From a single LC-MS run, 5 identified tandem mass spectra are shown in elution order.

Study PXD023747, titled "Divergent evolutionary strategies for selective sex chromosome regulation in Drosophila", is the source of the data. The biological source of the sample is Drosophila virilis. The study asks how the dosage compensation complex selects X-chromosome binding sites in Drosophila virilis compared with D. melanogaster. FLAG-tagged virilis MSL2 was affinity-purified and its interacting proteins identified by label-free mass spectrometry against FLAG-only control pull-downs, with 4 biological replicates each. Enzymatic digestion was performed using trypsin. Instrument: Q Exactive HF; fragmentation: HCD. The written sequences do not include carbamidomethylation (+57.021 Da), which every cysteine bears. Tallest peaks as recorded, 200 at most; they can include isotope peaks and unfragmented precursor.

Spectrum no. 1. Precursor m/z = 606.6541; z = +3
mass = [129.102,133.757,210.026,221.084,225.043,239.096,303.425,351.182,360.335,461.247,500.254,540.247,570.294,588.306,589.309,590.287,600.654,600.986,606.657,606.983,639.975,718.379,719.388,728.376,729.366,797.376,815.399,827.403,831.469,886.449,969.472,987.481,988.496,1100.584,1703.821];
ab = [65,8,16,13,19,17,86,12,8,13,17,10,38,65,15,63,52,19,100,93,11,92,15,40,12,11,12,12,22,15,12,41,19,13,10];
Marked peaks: 351.182 [y6-17^2], 461.247 [y4], 500.254 [b4], 590.287 [y5], 600.654 [parent-18^3], 600.986 [parent-18^3 isotope], 606.657 [parent^3], 718.379 [y6], 719.388 [y6 isotope], 728.376 [b6], 797.376 [b7-18], 815.399 [b7], 831.469 [y7], 886.449 [b8], 969.472 [b9-18], 987.481 [b9], 1100.584 [b10]
Top hit: RQNTIDSATIKENTAR [0.99]

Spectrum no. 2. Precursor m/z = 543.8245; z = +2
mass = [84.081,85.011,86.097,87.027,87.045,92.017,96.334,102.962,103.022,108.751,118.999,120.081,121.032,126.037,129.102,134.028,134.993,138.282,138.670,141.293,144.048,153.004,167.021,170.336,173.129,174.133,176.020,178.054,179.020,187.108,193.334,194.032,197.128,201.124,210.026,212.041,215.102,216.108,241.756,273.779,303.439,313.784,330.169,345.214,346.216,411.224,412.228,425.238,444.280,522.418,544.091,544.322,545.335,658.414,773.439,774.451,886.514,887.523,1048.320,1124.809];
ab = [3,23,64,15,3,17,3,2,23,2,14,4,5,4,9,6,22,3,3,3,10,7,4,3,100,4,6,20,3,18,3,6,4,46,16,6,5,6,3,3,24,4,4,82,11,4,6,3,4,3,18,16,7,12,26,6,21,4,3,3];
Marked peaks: 84.081 [imm K-17], 86.097 [imm L/I], 129.102 [y1-18], 173.129 [a2], 174.133 [a2 isotope], 197.128 [int VP], 201.124 [b2], 345.214 [y3], 346.216 [y3 isotope], 411.224 [b4-18], 444.280 [y4], 658.414 [y6], 773.439 [y7], 886.514 [y8], 887.523 [y8 isotope]
Top hit: SLLDITVPTK [0.99]

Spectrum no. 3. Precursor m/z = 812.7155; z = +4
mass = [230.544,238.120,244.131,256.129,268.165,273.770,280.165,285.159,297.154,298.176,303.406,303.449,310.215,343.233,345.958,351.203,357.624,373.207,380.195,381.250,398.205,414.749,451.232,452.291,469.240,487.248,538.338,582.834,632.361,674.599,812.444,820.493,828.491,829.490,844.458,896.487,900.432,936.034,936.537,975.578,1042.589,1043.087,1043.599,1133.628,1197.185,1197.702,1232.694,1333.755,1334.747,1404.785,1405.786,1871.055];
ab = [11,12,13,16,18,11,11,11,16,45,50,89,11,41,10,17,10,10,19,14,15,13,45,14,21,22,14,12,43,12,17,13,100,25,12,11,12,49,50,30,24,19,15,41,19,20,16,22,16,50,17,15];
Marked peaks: 244.131 [int TAA], 256.129 [b3-18], 268.165 [int APV], 280.165 [int PVT-18], 298.176 [int PVT], 310.215 [int PLV], 343.233 [y3], 381.250 [int APLV], 398.205 [b5-18], 414.749 [y8^2], 469.240 [b6-18], 487.248 [b6], 538.338 [int PVAAKA], 632.361 [y6], 828.491 [y8], 829.490 [y8 isotope], 936.034 [y19^2], 936.537 [y19^2 isotope], 1042.589 [y22^2], 1043.087 [y22^2 isotope], 1133.628 [y11], 1197.185 [y25^2], 1232.694 [y12], 1333.755 [y13], 1334.747 [y13 isotope], 1404.785 [y14], 1405.786 [y14 isotope], 1871.055 [y19]
Top hit: ATTAAAPVTAPLVAAAPVAAKATVSAFPVTSTPVK [0.90]

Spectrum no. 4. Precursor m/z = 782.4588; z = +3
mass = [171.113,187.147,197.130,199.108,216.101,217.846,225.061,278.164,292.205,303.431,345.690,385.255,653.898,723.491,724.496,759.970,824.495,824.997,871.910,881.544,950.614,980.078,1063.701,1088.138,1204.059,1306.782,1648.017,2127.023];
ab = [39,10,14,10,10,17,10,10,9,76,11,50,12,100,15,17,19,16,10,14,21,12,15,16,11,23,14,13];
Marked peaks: 171.113 [b2], 385.255 [y3], 653.898 [y11^2], 723.491 [y6], 724.496 [y6 isotope], 759.970 [y13^2], 824.495 [y14^2], 824.997 [y14^2 isotope], 950.614 [y8], 980.078 [y17-17^2], 1063.701 [y9], 1088.138 [y20^2], 1306.782 [y11]
Top hit: GIAGANTLELVDQLNLPIKPIR [0.90]

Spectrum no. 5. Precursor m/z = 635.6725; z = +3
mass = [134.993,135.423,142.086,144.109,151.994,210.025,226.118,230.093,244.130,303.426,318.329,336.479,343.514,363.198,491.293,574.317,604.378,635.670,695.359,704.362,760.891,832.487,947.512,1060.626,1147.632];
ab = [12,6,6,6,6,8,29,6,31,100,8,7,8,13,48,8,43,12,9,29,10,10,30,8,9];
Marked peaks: 142.086 [b1], 244.130 [int DK], 363.198 [y3], 491.293 [y4], 574.317 [y10^2], 604.378 [y5], 635.670 [parent^3], 695.359 [y12-18^2], 704.362 [y12^2], 760.891 [y13^2], 832.487 [y7], 947.512 [y8], 1147.632 [y10]
Top hit: [+42.0106]-VDKIEMSLDDIIKSTR [0.98]